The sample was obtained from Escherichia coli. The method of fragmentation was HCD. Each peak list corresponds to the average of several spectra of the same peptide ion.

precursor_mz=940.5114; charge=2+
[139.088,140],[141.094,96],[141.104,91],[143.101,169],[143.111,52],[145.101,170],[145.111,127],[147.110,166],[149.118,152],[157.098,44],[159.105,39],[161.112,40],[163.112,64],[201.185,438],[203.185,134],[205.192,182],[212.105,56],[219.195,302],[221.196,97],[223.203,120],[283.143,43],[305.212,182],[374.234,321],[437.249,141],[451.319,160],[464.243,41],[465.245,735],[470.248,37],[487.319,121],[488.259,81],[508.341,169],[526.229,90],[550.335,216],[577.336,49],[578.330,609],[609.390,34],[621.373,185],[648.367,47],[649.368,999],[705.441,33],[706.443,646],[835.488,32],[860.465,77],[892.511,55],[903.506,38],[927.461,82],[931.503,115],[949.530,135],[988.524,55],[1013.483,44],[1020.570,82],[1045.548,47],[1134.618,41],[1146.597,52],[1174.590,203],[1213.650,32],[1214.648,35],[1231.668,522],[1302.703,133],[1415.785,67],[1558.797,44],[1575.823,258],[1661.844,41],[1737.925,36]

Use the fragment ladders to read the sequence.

The precursor ion at m/z 940.5114 carries charge 2+, so its neutral mass is 1879.008 Da.

Reading from the C-terminal end, the y series starts at water plus a proton (19.018):
y1 451.319: +432.301 = K(+304.21)
y2 508.341: +57.022 = G
y3 609.390: +101.049 = T
y4 706.443: +97.053 = P
y5 835.488: +129.045 = E
y6 892.511: +57.023 = G
y7 949.530: +57.019 = G
y8 1020.570: +71.040 = A
y9 1134.618: +114.048 = N
y10 1231.668: +97.050 = P
y11 1302.703: +71.035 = A
y12 1415.785: +113.082 = L/I
Delta mass, final y ion to intact peptide (MH+): 464.23 = perhaps C + G, after taking off the terminal +304.21 (order unknown)

The b series goes from the N-terminus, and its starting value is a proton (1.007):
b(n) 465.245: +464.238 = perhaps C + G, after taking off the terminal +304.21 (order unknown)
b(n) 578.330: +113.085 = L/I
b(n) 649.368: +71.038 = A
b(n) 860.465: +211.097 = perhaps N + P (order unknown)
b(n) 931.503: +71.038 = A
b(n) 988.524: +57.021 = G
b(n) 1045.548: +57.024 = G
b(n) 1174.590: +129.042 = E

Partial sequence: (464.238 Da)LAPNAGGEPTGK[iTRAQ8plex]. I and L are not distinguished.

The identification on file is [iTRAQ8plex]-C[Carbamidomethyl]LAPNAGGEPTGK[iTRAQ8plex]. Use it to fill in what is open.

[iTRAQ8plex]-C[Carbamidomethyl] accounts for the 464.238 gap (calc. 464.236).
Peptide mass: 1879.008 Da (calculated).

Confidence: high, 99%
Fragment annotation: int PN at 212.105 | int APN at 283.143 | intact tag at 305.212 | a1 at 437.249 | y1 at 451.319 | b1 at 465.245 | y2 at 508.341 | int PNAGGE at 526.229 | a2 at 550.335 | b2 at 578.330 | y3 at 609.390 | a3 at 621.373 | b3 at 649.368 | y4 at 706.443 | y5 at 835.488 | b5 at 860.465 | y6 at 892.511 | a6 at 903.506 | b6 at 931.503 | y7 at 949.530 | b7 at 988.524 | y8 at 1020.570 | b8 at 1045.548 | y9 at 1134.618 | a9 at 1146.597 | b9 at 1174.590 | y10-H2O at 1213.650 | y10-NH3 at 1214.648 | y10 at 1231.668 | y11 at 1302.703 | y12 at 1415.785